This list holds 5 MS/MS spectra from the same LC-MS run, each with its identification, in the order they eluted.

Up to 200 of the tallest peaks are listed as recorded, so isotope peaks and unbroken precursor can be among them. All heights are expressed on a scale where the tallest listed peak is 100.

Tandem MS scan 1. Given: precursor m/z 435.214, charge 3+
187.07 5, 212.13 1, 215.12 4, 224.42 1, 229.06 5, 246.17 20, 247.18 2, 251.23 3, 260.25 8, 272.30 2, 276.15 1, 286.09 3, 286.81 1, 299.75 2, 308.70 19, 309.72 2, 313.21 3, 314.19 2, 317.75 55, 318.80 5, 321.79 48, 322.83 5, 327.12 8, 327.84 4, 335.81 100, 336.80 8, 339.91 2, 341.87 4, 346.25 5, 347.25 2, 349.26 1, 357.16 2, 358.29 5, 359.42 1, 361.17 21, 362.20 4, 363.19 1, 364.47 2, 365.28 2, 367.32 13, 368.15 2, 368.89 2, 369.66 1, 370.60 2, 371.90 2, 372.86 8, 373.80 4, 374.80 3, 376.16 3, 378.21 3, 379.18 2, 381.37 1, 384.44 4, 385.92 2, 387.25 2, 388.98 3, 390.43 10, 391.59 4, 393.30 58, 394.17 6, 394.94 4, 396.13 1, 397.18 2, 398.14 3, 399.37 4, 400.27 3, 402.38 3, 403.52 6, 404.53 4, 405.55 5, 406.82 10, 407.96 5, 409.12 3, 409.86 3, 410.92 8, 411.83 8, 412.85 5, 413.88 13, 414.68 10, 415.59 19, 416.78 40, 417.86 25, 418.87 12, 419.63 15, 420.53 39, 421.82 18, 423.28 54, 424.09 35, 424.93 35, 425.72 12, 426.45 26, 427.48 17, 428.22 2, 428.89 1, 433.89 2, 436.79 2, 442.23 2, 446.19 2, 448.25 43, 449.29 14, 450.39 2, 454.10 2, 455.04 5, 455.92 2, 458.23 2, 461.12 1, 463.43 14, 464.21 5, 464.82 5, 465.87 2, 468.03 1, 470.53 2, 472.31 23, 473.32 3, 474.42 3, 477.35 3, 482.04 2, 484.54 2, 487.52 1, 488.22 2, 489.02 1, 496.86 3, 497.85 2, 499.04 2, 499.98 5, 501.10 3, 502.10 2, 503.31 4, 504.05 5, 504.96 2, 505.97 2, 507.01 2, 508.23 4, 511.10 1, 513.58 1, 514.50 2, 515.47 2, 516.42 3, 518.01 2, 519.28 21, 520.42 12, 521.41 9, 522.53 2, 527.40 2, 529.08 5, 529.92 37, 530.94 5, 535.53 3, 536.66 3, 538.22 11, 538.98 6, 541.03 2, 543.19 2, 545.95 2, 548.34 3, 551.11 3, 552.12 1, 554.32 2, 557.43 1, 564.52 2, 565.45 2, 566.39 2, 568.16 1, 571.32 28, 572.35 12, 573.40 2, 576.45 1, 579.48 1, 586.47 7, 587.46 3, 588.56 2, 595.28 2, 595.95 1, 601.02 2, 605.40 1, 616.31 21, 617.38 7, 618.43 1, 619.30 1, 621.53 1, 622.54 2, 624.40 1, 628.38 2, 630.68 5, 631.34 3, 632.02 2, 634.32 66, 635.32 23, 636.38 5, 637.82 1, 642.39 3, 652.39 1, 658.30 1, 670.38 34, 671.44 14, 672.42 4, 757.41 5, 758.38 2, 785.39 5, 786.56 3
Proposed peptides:
#1 NNKDVVDASDAR 99%
Monoisotopic mass: 1302.6164 Da
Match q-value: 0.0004
Peak assignments:
y2+ 246.17
y5++ 260.25
y6++ 317.75
b6++ 335.81
y3+ 361.17
y3+ isotope 362.20
y7++ 367.32
b7++ 393.30
y8++ 416.78
y4+ 448.25
y4+ isotope 449.29
b9-H2O++ 463.43
b4+ or b9++ 472.31
y5+ 519.28
b10++ 529.92
y10++ 538.22
b5+ 571.32
b5+ isotope 572.35
y6-H2O+ 616.31
y6-H2O+ isotope 617.38
y6+ 634.32
y6+ isotope 635.32
b6+ 670.38
b6+ isotope 671.44
b7+ 785.39
b7+ isotope 786.56

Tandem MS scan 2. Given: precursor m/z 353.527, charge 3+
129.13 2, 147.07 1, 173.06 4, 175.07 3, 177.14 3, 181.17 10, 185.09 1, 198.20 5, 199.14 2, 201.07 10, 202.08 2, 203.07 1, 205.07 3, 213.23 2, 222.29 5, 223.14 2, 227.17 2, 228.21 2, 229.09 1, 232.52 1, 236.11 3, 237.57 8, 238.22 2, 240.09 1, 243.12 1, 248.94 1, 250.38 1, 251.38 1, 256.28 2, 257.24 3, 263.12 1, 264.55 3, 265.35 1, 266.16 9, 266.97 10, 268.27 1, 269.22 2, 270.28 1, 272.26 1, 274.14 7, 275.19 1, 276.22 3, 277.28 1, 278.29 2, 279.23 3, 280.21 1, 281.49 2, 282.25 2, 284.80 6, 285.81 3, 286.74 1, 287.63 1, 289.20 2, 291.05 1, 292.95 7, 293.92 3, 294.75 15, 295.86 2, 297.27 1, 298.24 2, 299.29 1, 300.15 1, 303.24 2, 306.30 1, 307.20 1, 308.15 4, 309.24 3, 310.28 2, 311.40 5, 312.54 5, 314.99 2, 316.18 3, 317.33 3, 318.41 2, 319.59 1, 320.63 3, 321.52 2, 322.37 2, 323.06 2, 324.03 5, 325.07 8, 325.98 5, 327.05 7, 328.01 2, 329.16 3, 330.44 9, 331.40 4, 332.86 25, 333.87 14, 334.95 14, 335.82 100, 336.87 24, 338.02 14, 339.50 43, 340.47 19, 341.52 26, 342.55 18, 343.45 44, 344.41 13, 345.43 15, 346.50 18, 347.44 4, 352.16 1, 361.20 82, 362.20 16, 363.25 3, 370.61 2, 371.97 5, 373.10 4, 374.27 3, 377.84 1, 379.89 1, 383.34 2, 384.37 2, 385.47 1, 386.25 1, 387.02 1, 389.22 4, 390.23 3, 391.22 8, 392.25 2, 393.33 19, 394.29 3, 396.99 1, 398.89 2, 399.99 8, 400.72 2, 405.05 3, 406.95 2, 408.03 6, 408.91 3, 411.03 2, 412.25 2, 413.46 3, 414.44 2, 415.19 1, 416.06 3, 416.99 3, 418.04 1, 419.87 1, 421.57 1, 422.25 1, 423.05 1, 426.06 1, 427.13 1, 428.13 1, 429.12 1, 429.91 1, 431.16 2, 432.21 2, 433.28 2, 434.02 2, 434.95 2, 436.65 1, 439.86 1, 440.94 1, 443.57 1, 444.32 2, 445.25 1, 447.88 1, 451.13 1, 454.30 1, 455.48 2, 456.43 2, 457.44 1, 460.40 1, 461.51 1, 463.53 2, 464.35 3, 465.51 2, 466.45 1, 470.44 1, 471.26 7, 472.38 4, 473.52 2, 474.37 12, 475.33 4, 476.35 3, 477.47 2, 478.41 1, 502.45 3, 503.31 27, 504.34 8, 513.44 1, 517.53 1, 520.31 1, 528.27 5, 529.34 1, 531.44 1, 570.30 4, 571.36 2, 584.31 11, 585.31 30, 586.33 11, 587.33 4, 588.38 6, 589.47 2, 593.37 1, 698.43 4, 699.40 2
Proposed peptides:
#1 KNPMGGISVR 90%
Monoisotopic mass: 1057.5702 Da
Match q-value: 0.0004
Peak assignments:
y1+ 175.07
y3++ 181.17
y5++ 266.16
y2+ 274.14
y6++ 294.75
y3+ 361.20
y3+ isotope 362.20
b8++ 393.33
b4+ 471.26
y4+ 474.37
y4+ isotope 475.33
b5+ 528.27
b5+ isotope 529.34
b6+ 585.31
b6+ isotope 586.33
y6+ 588.38
y6+ isotope 589.47
b7+ 698.43
b7+ isotope 699.40

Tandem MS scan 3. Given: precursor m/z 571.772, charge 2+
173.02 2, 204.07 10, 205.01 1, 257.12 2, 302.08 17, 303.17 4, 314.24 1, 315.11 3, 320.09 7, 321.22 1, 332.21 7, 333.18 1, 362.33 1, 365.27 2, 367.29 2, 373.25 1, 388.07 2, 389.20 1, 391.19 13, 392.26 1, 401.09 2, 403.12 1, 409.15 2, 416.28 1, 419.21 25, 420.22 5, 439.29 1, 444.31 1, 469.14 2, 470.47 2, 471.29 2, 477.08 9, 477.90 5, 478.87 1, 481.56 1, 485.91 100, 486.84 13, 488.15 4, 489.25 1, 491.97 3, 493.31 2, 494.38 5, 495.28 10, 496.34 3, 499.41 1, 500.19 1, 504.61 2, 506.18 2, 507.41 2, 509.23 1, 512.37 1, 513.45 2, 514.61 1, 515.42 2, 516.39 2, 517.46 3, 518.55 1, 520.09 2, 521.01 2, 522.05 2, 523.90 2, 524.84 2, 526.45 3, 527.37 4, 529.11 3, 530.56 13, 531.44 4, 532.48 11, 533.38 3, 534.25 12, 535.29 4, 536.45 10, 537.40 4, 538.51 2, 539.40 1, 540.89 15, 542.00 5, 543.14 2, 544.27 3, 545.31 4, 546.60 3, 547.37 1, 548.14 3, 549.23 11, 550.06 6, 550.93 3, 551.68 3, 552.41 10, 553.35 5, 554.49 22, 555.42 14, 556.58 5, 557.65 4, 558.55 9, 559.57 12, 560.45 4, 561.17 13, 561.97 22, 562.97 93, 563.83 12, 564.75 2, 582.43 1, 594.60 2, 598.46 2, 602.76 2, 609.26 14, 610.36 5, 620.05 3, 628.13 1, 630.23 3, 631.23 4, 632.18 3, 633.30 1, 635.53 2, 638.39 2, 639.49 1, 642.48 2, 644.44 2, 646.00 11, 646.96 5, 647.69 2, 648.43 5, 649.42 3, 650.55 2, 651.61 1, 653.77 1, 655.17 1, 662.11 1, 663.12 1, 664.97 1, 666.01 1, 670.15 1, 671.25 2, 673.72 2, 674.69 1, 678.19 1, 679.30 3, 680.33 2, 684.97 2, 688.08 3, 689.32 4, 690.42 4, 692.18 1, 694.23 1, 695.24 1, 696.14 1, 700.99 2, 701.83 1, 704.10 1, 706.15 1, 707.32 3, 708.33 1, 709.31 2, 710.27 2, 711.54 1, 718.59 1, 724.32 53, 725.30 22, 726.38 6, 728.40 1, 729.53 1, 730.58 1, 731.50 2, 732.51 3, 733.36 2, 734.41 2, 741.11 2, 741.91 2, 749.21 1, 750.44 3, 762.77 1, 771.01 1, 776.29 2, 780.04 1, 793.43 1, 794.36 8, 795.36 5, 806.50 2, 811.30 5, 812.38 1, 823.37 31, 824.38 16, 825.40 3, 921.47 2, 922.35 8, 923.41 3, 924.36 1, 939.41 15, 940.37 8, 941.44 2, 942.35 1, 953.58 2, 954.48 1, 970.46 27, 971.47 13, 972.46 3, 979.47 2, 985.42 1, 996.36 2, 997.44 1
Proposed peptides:
#1 ATFVDNYQGK 90%
Monoisotopic mass: 1141.5404 Da
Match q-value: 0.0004
Peak assignments:
b2+ 173.02
y2+ 204.07
b3-H2O+ 302.08
y3-NH3+ 315.11
b3+ 320.09
y3+ 332.21
a4+ 391.19
b4+ 419.21
b4+ isotope 420.22
y8++ 485.91
y4+ 495.28
y4+ isotope 496.34
b5+ 534.25
b5+ isotope 535.29
y9++ 536.45
parent-H2O++ 562.97
y5+ 609.26
y5+ isotope 610.36
b6-H2O+ 630.23
b6-NH3+ 631.23
y6-NH3+ 707.32
y6-NH3+ isotope 708.33
y6+ 724.32
y6+ isotope 725.30
b7-NH3+ 794.36
b7-NH3+ isotope 795.36
b7+ 811.30
b7+ isotope 812.38
y7+ 823.37
y7+ isotope 824.38
b8-H2O+ 921.47
b8-NH3+ 922.35
b8-NH3+ isotope 923.41
b8+ 939.41
b8+ isotope 940.37
y8+ 970.46
y8+ isotope 971.47

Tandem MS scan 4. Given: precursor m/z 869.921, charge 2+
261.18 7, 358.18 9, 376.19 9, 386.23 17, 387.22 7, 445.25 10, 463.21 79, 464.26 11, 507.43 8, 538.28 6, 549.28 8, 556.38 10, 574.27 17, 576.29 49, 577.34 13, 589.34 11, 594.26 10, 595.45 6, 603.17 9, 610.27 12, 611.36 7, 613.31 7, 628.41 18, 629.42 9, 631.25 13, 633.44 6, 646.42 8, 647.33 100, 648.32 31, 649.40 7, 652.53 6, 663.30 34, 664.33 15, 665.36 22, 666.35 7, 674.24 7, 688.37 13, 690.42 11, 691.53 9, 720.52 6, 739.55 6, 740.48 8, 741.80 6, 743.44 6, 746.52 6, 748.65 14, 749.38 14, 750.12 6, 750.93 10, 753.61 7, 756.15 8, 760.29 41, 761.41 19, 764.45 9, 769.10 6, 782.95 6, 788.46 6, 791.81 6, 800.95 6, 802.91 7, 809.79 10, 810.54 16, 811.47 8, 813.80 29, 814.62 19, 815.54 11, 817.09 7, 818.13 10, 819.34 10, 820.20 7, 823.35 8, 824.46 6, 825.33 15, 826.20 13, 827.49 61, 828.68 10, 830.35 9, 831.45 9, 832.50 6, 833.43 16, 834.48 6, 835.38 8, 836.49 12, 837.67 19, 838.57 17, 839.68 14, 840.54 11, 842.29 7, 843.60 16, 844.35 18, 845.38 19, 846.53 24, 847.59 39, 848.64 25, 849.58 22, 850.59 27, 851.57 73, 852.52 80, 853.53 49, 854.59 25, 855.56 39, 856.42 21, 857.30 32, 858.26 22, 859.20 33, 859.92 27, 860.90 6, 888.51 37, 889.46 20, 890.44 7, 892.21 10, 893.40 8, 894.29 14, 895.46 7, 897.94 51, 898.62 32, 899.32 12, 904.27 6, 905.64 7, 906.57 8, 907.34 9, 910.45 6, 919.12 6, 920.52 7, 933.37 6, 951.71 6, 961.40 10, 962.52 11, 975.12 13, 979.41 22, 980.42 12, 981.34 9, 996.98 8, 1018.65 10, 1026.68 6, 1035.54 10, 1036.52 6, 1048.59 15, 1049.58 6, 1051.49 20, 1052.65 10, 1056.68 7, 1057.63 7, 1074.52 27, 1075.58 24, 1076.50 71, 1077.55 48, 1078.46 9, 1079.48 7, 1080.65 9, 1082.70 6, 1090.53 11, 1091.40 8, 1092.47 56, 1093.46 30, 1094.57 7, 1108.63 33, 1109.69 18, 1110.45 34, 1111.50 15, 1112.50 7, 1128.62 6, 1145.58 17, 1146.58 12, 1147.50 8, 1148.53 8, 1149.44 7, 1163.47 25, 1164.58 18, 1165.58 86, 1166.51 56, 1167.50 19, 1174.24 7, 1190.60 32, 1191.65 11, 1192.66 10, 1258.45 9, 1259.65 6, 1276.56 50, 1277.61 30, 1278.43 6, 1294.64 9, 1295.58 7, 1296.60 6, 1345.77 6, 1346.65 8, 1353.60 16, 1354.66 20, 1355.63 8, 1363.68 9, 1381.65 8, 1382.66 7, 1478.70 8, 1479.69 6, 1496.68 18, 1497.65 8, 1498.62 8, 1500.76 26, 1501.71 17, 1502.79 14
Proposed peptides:
#1 THFYNPSGAVASAFNR 99%
Monoisotopic mass: 1737.8223 Da
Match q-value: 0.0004
Peak assignments:
a3+ 358.18
b3+ 386.23
y4+ 507.43
b4+ 549.28
y5+ 594.26
b5-NH3+ 646.42
b5+ 663.30
b5+ isotope 664.33
y6+ 665.36
y6+ isotope 666.35
b6-NH3+ 743.44
b6+ 760.29
b6+ isotope 761.41
y7+ 764.45
b7-NH3+ 830.35
y8+ 835.38
b7+ 847.59
b7+ isotope 848.64
b8+ 904.27
y10+ 979.41
y10+ isotope 980.42
b10-NH3+ 1057.63
b10+ 1074.52
y11+ 1076.50
y11+ isotope 1077.55
b11-NH3+ 1128.62
b11+ 1145.58
b11+ isotope 1146.58
y12+ 1190.60
y12+ isotope 1191.65
y13+ 1353.60
y14+ 1500.76
y14+ isotope 1501.71

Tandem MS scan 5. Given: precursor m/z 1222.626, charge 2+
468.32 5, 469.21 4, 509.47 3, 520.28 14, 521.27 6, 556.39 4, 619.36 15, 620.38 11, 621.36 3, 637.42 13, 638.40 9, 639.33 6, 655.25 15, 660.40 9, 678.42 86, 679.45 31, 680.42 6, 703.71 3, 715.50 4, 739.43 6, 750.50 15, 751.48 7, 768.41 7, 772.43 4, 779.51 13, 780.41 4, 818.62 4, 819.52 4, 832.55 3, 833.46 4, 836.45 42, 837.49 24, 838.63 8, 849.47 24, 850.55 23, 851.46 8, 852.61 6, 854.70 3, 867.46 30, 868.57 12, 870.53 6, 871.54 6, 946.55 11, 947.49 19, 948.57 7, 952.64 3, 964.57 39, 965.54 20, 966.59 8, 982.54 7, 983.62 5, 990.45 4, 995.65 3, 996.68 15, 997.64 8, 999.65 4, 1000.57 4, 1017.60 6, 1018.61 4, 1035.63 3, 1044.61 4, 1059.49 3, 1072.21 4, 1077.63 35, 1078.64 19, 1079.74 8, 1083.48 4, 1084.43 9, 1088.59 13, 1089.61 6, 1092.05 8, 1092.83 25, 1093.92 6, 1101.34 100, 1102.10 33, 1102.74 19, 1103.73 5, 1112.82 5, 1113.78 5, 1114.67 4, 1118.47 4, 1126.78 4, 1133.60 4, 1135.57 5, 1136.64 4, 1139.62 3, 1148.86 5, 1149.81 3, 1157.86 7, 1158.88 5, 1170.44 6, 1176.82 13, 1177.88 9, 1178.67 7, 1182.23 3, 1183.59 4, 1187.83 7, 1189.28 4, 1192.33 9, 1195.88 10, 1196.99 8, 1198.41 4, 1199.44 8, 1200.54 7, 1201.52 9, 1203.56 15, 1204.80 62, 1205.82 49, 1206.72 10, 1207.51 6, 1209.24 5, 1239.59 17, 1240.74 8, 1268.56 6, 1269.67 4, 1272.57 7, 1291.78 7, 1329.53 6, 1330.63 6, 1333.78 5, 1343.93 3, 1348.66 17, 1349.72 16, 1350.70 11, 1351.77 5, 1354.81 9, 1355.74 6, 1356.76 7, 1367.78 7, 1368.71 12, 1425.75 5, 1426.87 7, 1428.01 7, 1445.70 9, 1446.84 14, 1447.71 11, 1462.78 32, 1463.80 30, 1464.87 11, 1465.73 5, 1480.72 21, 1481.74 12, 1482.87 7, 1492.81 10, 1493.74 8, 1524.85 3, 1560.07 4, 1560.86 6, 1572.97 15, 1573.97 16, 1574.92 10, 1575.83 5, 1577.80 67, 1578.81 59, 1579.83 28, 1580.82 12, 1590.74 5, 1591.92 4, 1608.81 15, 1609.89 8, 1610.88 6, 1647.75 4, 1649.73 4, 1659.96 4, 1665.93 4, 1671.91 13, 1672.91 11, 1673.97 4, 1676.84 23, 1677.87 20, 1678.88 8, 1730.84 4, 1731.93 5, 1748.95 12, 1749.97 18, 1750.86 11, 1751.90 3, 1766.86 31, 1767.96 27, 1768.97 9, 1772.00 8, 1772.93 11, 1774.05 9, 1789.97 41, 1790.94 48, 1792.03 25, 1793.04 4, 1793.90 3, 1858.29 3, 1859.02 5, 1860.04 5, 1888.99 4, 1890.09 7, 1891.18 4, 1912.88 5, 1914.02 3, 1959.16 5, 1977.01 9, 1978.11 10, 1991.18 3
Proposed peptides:
#1 ENPNTVLVDNGDVIQGTPLGTYK 99%
Monoisotopic mass: 2443.2231 Da
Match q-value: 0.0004
Peak assignments:
y4+ 468.32
b5+ 556.39
b6-H2O+ or y12-H2O++ 637.42
b6+ 655.25
y6-H2O+ 660.40
y6+ 678.42
y6+ isotope 679.45
b7+ 768.41
y7+ 779.51
y7+ isotope 780.41
y8+ 836.45
y8+ isotope 837.49
b8-H2O+ 849.47
b8+ 867.46
b8+ isotope 868.57
y9-H2O+ 946.55
y9-NH3+ 947.49
y9-NH3+ isotope 948.57
y9+ 964.57
b9+ 982.54
b9+ isotope 983.62
y10+ 1077.63
y21++ 1101.34
b11-H2O+ 1135.57
y11+ 1176.82
y11+ isotope 1177.88
b12+ 1268.56
b12+ isotope 1269.67
y12+ 1291.78
y13+ 1348.66
y13+ isotope 1349.72
b13+ 1367.78
y14+ 1462.78
y14+ isotope 1463.80
b14+ 1480.72
b14+ isotope 1481.74
y15+ 1577.80
y15+ isotope 1578.81
b15-H2O+ 1590.74
b15-H2O+ isotope 1591.92
b15+ 1608.81
b15+ isotope 1609.89
b16-H2O+ 1647.75
b16+ 1665.93
y16+ 1676.84
y16+ isotope 1677.87
b17-H2O+ 1748.95
b17+ 1766.86
b17+ isotope 1767.96
y17-H2O+ 1772.00
y17-NH3+ 1772.93
y17-NH3+ isotope 1774.05
y17+ 1789.97
y17+ isotope 1790.94
y18+ 1888.99
b19+ 1977.01
b19+ isotope 1978.11

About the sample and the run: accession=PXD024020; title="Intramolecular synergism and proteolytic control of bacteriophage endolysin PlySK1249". Species listed for the study: Streptococcus agalactiae FSL S3-026 and Streptococcus dysgalactiae subsp. equisimilis SK1249. The study examines how the multidomain architecture of the Streptococcus dysgalactiae phage endolysin PlySK1249 (amidase, LysM binding and CHAP endopeptidase domains) contributes to lysis and how host cell wall proteases cleave it. LC-MS/MS was used for three purposes: peptidoglycan digests from the full enzyme and truncated constructs, gel bands of proteolysed endolysin, and size-exclusion fractions of a cell wall protein extract, to identify the proteases. Peptidoglycan digests were filtered (5 kDa) and C18-desalted; gel bands and FASP-digested fractions were trypsin-digested. Nano-LC C18 reversed phase, data-dependent HCD on Q Exactive Plus or Orbitrap Fusion. The peptides result from digestion with trypsin. Fragment tolerance: 0.5 m/z.